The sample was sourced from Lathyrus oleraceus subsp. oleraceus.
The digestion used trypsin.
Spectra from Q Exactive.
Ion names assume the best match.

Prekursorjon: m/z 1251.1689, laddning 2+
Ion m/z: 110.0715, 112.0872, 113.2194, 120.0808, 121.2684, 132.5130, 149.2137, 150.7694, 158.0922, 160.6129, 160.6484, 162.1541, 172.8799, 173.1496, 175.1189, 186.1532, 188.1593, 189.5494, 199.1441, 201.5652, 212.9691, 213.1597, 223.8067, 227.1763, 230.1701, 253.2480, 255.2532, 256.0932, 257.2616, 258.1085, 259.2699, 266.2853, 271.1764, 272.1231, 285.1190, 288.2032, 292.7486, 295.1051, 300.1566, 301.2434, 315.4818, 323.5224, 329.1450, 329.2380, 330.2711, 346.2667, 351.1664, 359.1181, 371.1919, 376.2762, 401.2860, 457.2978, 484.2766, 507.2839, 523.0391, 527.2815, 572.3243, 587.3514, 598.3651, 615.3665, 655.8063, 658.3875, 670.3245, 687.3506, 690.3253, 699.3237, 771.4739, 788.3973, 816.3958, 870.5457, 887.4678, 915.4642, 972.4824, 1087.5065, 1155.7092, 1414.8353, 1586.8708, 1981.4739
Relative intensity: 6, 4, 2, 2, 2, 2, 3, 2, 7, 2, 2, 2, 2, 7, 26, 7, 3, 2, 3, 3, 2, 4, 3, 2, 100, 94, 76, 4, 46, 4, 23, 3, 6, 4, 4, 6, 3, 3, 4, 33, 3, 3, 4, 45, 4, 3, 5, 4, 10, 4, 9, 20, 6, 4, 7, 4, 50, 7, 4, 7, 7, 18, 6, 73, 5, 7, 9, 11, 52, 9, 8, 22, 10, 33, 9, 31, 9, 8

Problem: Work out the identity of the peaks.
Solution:
| m/z | ion |
|---|---|
| 175.12 | y1 |
| 288.20 | y2 |
| 401.29 | y3 |
| 587.35 | y5 |
| 658.39 | y6 |
| 771.47 | y7 |
| 870.55 | y8 |
| 1155.71 | y11 |
| 1414.84 | y14 |
| 1586.87 | y16 |
| 329.24 | b1 |
| 457.30 | b2 |
| 572.32 | b3 |
| 687.35 | b4 |
| 816.40 | b5 |
| 915.46 | b6 |
| 972.48 | b7 |
| 1087.51 | b8 |
| 158.09 | y1-NH3 |
| 271.18 | y2-NH3 |
| 670.32 | b4-NH3 |
| 301.24 | a1 |
| 788.40 | a5 |
| 887.47 | a6 |
| 199.14 | internal-VV |
| 213.16 | internal-VL |
| 227.18 | internal-LL |
| 258.11 | internal-AGE |
| 272.12 | internal-VGD |
| 300.16 | internal-GEL |
| 329.15 | internal-VGDG |
| 359.12 | internal-QDD |
| 371.19 | internal-LAGE |
| 112.09 | imm R-NH3 |
| 230.17 | tag ion |

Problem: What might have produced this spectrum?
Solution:
#1 (tmt)-VQDDEVGDGTTSVVVLAGELLR (99%)